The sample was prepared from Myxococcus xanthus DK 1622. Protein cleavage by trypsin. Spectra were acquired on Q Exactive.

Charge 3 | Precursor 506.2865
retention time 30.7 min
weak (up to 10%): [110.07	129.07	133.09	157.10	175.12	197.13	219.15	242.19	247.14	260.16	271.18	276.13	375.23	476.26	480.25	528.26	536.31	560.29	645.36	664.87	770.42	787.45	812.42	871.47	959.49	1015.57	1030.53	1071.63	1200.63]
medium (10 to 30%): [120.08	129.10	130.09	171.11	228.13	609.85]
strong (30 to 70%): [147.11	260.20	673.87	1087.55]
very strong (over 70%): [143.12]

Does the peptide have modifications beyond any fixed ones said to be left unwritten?
No, nothing to report.

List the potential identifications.
- AVGAFGARPLTTDLK, 99%

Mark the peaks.
ion	m/z
y1	147.11
y2	260.20
y3	375.23
y7	787.45
y10^2+	536.31
y11^2+	609.85
y12^2+	645.36
y13^2+	673.87
b2	171.11
b3	228.13
y1-H2O	129.10
y1-NH3	130.09
y2-H2O	242.19
y5-NH3	560.29
y7-NH3	770.42
y13-H2O^2+	664.87
a2	143.12
int(GA)	129.07
int(VG)	157.10
int(GAF)	276.13
int(PLTTD)	528.26
immonium F	120.08